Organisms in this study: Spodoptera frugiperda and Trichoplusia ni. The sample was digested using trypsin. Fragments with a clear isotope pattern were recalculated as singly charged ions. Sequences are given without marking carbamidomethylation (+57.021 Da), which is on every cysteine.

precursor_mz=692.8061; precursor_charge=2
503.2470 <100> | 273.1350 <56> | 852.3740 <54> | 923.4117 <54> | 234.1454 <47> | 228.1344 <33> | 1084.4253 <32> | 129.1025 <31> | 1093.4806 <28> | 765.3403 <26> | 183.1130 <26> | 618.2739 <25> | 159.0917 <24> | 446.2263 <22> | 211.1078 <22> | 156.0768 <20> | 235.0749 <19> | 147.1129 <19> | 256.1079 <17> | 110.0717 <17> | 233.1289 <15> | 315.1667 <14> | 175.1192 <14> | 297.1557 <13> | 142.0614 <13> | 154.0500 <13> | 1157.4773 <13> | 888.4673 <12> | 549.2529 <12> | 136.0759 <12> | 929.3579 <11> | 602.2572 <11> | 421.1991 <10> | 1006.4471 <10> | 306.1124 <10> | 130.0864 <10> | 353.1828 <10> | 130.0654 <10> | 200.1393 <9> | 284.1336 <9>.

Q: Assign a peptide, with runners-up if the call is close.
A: LNSM(+15.99)ASFDGPDSK [99%]

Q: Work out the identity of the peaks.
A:
| m/z | ion |
|---|---|
| 129.1025 | y1-H2O |
| 130.0864 | y1-NH3 |
| 147.1129 | y1 |
| 200.1393 | a2 |
| 211.1078 | b2-NH3 |
| 228.1344 | b2 |
| 234.1454 | y2 |
| 235.0749 | int(SM(+15.99)) |
| 297.1557 | b3-H2O |
| 306.1124 | int(SM(+15.99)A) |
| 315.1667 | b3 |
| 446.2263 | y4 |
| 503.2470 | y5 |
| 602.2572 | b6-H2O |
| 618.2739 | y6 |
| 765.3403 | y7 |
| 852.3740 | y8 |
| 923.4117 | y9 |
| 1006.4471 | y10-CH4SO |
| 1093.4806 | y11-CH4SO |
| 1157.4773 | y11 |

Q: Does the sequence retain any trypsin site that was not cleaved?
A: There are none.

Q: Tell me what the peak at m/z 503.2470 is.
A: m/z 503.2470 is assigned as y5, that is, the last 5 residues (GPDSK), charge 1+.

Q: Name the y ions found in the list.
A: y1, y2, y4, y5, y6, y7, y8, y9 and y11.

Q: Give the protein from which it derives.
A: Transcription-associated protein 1 isoform X1 (LOC118273040, A0A9R0DUG2, Spodoptera frugiperda), residues 3858 to 3870 (not unique: other genes encoding it, 1).